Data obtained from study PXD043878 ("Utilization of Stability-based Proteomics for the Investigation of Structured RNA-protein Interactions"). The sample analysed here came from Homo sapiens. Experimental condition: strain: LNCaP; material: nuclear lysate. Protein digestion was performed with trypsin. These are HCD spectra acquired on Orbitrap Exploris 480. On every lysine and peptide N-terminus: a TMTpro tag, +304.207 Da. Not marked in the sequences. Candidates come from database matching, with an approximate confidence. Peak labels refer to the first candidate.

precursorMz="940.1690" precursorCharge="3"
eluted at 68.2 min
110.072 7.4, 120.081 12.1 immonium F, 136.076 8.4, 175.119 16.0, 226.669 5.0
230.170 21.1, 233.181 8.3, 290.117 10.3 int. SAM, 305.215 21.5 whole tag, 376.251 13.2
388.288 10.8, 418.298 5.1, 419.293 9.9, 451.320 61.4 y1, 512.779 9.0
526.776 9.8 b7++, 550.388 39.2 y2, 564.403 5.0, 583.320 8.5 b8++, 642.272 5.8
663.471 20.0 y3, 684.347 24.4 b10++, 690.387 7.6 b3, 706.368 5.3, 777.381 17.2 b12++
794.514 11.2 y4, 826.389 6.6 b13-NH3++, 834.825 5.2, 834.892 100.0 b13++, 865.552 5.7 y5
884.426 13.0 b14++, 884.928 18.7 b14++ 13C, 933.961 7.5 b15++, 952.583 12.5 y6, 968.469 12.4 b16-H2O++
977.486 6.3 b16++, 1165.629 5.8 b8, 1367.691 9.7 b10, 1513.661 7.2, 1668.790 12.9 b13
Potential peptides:
* NRDGGTFISDADDVVSAMIVK, probability 0.99
PTMs: only the fixed ones
From protein: Protein IWS1 homolog (IWS1, Q96ST2)
Protein positions: 546-566
Species: Homo sapiens
Residues whose order the peaks leave open: N1-D3, G4-F7, S9-D10, A11-D12